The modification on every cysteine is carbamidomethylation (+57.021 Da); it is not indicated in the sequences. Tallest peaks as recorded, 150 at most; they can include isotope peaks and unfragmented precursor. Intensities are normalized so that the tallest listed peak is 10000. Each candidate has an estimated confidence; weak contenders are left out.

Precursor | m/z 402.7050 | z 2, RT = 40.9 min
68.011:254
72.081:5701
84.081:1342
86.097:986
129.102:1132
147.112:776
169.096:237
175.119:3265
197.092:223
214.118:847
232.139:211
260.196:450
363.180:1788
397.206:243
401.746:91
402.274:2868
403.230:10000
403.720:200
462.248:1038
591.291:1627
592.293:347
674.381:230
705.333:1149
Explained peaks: immonium V at 72.081, y1 at 175.119, y3 at 363.180, y5 at 591.291, y6 at 705.333, y4 at 462.248, b2 at 214.118, y5 M+1 at 592.293, b2-NH3 at 197.092, y2 at 232.139
Potential peptides: {"VNEVMGR": "99%"}
Chemical formula: C32H57N11O11S
Calculated mass: 803.3960 Da
Precursor mass error: -0.7 ppm
Share of listed intensity explained: 46%
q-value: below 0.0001
Organism: Pseudomonas putida
Precursor neutral mass: 803.395 Da

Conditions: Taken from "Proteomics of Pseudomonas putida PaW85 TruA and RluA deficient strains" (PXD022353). Material from Pseudomonas putida KT2440 was analysed. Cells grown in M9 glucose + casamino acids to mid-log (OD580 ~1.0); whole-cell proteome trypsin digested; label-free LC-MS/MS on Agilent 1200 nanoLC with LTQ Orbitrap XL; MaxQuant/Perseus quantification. Sample conditions: strain: PaW85 (KT2440 isogenic); material: whole cells; genotype: wild type; medium: M9 glucose + casamino acids; time: mid-log phase. Peptides were produced with trypsin as the protease. The spectra were recorded on LTQ Orbitrap XL.